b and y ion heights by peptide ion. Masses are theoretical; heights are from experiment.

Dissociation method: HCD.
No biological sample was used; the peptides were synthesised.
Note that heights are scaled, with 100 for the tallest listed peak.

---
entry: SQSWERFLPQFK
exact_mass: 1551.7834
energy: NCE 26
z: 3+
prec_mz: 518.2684
masses: [147.113, 216.098, 260.150, 294.181, 303.130, 468.277, 519.293, 532.798, 625.838, 669.354, 733.383]
heights: [3, 18, 1, 4, 1, 3, 18, 5, 14, 100, 3]
annotation: ["y(1)", "b(2)", "y(4)^2", "y(2)", "b(3)", "y(7)^2", "y(4)", "y(8)^2", "y(9)^2", "y(10)^2", "y(11)^2"]

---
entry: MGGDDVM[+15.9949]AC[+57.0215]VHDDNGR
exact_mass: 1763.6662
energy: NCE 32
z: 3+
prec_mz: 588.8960
masses: [175.119, 189.069, 232.140, 246.091, 346.183, 357.152, 361.118, 406.686, 461.210, 476.145, 522.220, 576.237, 595.737, 645.272, 702.785, 713.296, 760.299, 788.809, 812.365, 817.320, 972.395, 1043.432, 1190.468]
heights: [36, 47, 9, 14, 46, 12, 11, 9, 31, 8, 23, 48, 65, 37, 22, 88, 14, 35, 42, 100, 39, 36, 22]
annotation: ["y(1)", "b(2)", "y(2)", "b(3)", "y(3)", "y(6)^2", "b(4)", "y(7)^2", "y(4)", "b(5)", "y(9)^2", "y(5)", "y(10)^2", "y(11)^2", "y(12)^2", "y(6)", "y(13)^2", "y(14)^2", "y(7)", "y(15)^2", "y(8)", "y(9)", "y(10)"]

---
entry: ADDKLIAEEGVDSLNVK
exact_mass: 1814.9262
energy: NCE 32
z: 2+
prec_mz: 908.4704
masses: [147.113, 246.181, 360.224, 430.193, 473.308, 543.277, 560.340, 656.361, 675.367, 727.398, 774.436, 815.438, 831.457, 856.441, 960.500, 985.484, 1089.542, 1141.573, 1160.579, 1273.663, 1386.747]
heights: [24, 11, 14, 29, 10, 100, 28, 38, 17, 13, 9, 8, 21, 10, 23, 8, 39, 9, 87, 40, 30]
annotation: ["y(1)", "y(2)", "y(3)", "b(4)", "y(4)", "b(5)", "y(5)", "b(6)", "y(6)", "b(7)", "y(7)", "y(15)^2", "y(8)", "b(8)", "y(9)", "b(9)", "y(10)", "b(11)", "y(11)", "y(12)", "y(13)"]

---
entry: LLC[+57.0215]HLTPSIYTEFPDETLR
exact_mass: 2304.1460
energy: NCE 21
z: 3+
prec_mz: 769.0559
masses: [175.119, 227.175, 288.203, 365.690, 387.206, 389.251, 418.228, 439.224, 461.744, 503.746, 518.286, 518.293, 524.265, 554.269, 599.818, 633.320, 635.801, 637.349, 650.342, 692.343, 714.863, 730.373, 738.397, 784.386, 788.397, 834.909, 835.449, 836.924, 877.441, 922.482, 958.959, 1006.484, 1009.482, 1035.566, 1039.996, 1107.532, 1198.629, 1270.595, 1299.677, 1428.719, 1575.788]
heights: [2, 1, 1, 27, 1, 2, 1, 20, 3, 1, 12, 12, 1, 7, 16, 5, 8, 3, 20, 3, 22, 100, 16, 4, 11, 1, 1, 1, 38, 4, 1, 15, 1, 16, 1, 12, 8, 4, 1, 6, 3]
annotation: ["y(1)", "b(2)", "y(2)", "y(6)^2", "b(3)", "y(3)", "b(7)^2", "y(7)^2", "b(8)^2", "y(8)^2", "b(9)^2", "y(4)", "b(4)", "y(9)^2", "b(10)^2", "y(5)", "y(10)^2", "b(5)", "b(11)^2", "y(11)^2", "b(12)^2", "y(6)", "b(6)", "y(13)^2", "b(13)^2", "y(14)^2", "b(7)", "b(14)^2", "y(7)", "b(8)", "b(16)^2", "y(8)", "b(17)^2", "b(9)", "y(17)^2", "y(9)", "b(10)", "y(10)", "b(11)", "b(12)", "b(13)"]

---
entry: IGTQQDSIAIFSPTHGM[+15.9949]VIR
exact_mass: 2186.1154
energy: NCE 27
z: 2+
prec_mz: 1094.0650
masses: [175.119, 288.203, 400.219, 591.328, 643.305, 729.400, 730.337, 843.421, 914.458, 926.488, 1013.520, 1027.542, 1037.523, 1160.588, 1174.610, 1273.672, 1344.709, 1544.825, 1596.802, 1659.852]
heights: [22, 19, 8, 30, 38, 9, 12, 21, 42, 84, 78, 30, 12, 100, 14, 51, 84, 22, 10, 11]
annotation: ["y(1)", "y(2)", "b(4)", "y(5)", "b(6)", "y(13)^2", "b(7)", "b(8)", "b(9)", "y(8)", "y(9)", "b(10)", "y(19)^2", "y(10)", "b(11)", "y(11)", "y(12)", "y(14)", "b(15)", "y(15)"]

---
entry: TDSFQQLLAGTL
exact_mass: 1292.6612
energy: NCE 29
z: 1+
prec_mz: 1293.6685
masses: [579.241, 707.299, 820.384, 933.468, 1004.505, 1061.526]
heights: [35, 46, 100, 63, 59, 18]
annotation: ["b(5)", "b(6)", "b(7)", "b(8)", "b(9)", "b(10)"]

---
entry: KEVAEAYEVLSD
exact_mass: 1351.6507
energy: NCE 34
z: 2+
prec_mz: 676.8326
masses: [134.045, 221.077, 258.145, 334.161, 357.213, 396.200, 428.250, 460.722, 557.293, 610.314, 628.330, 791.393, 920.436, 1019.504, 1132.589]
heights: [23, 100, 6, 11, 12, 3, 9, 7, 16, 4, 31, 31, 97, 58, 7]
annotation: ["y(1)", "y(2)", "b(2)", "y(3)", "b(3)", "b(7)^2", "b(4)", "b(8)^2", "b(5)", "b(11)^2", "b(6)", "b(7)", "b(8)", "b(9)", "b(10)"]

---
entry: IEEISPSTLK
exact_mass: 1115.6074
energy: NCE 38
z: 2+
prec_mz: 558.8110
masses: [147.113, 243.134, 260.197, 273.168, 316.684, 361.245, 372.177, 448.277, 545.329, 632.361, 745.445, 874.488, 1003.531]
heights: [13, 81, 15, 6, 2, 18, 24, 11, 100, 69, 28, 44, 25]
annotation: ["y(1)", "b(2)", "y(2)", "y(5)^2", "y(6)^2", "y(3)", "b(3)", "y(4)", "y(5)", "y(6)", "y(7)", "y(8)", "y(9)"]

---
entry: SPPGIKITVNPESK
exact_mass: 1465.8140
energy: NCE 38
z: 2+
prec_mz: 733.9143
masses: [147.113, 185.092, 234.145, 282.145, 339.166, 363.187, 452.250, 460.240, 574.283, 580.345, 641.872, 673.352, 690.398, 693.429, 774.399, 794.477, 887.483, 893.545, 1007.588, 1015.578, 1128.662, 1185.684, 1233.684, 1282.737]
heights: [32, 86, 94, 12, 29, 8, 28, 100, 32, 6, 22, 16, 45, 10, 35, 6, 24, 8, 24, 27, 4, 13, 5, 56]
annotation: ["y(1)", "b(2)", "y(2)", "b(3)", "b(4)", "y(3)", "b(5)", "y(4)", "y(5)", "b(6)", "y(12)^2", "y(6)", "y(13)^2", "b(7)", "y(7)", "b(8)", "y(8)", "b(9)", "b(10)", "y(9)", "y(10)", "y(11)", "b(12)", "y(12)"]

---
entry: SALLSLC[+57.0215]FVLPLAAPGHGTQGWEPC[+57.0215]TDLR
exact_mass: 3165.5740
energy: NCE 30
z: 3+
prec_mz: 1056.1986
masses: [159.076, 175.119, 272.160, 288.203, 385.245, 403.230, 472.277, 585.361, 745.391, 761.361, 778.849, 855.886, 890.404, 891.405, 926.923, 1031.992, 1088.534, 1133.504, 1138.068, 1211.602, 1261.563, 1291.618, 1419.632, 1710.765]
heights: [21, 14, 100, 70, 16, 3, 17, 4, 3, 73, 4, 71, 14, 31, 9, 81, 29, 13, 9, 14, 3, 10, 19, 23]
annotation: ["b(2)", "y(1)", "b(3)", "y(2)", "b(4)", "y(3)", "b(5)", "b(6)", "b(7)", "y(6)", "y(13)^2", "y(15)^2", "y(7)", "y(16)^2", "y(17)^2", "y(19)^2", "y(20)^2", "y(9)", "y(21)^2", "y(22)^2", "y(10)", "y(23)^2", "y(12)", "y(15)"]

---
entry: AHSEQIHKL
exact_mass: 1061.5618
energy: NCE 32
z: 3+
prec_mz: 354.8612
masses: [132.102, 199.132, 209.103, 260.197, 296.135, 397.256, 425.178, 510.340, 553.237, 638.398]
heights: [10, 11, 100, 42, 23, 50, 13, 7, 9, 5]
annotation: ["y(1)", "y(3)^2", "b(2)", "y(2)", "b(3)", "y(3)", "b(4)", "y(4)", "b(5)", "y(5)"]